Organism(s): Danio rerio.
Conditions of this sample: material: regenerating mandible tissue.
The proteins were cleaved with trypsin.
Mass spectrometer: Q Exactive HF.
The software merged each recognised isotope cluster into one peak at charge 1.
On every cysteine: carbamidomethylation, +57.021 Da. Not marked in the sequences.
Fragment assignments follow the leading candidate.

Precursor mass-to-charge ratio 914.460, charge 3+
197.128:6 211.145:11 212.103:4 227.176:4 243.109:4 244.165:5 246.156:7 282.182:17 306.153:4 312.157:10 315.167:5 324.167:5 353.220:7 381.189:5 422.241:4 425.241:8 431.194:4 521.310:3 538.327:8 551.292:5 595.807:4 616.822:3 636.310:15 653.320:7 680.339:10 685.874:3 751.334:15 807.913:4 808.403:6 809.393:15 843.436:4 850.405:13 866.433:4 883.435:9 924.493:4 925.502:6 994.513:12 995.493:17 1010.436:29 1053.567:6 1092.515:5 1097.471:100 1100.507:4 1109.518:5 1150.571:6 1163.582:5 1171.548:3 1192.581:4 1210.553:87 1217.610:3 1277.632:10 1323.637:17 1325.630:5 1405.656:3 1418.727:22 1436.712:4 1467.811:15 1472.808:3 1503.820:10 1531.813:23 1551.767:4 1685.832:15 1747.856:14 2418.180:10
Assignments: 1097.471 [y9]; 1210.553 [y10]; 1010.436 [y8]; 1531.813 [b15]; 1418.727 [b14]; 1323.637 [y11]; 636.310 [y5]; 751.334 [y6]; 809.393 [b8]; 1747.856 [y15]; 850.405 [y7]; 994.513 [b10]; 1503.820 [a15]; 2418.180 [y22]; 680.339 [b7]; 312.157 [internal PVD]; 425.241 [internal PVDL]; 538.327 [internal PVDLI]; 246.156 [y2]; 653.320 [b13 2+]; 197.128 [internal PV]; 324.167 [b3]; 315.167 [internal EGK]; 381.189 [b4]; 551.292 [b6]; 1551.767 [y13]; 595.807 [b12 2+]; 306.153 [b3-H2O]; 227.176 [internal LI]; 1436.712 [y12]
Matches: {"VSHGGLEEGKPVDLILSCVDNFEAR": "very strong"}
Neutral mass: 2740.358 Da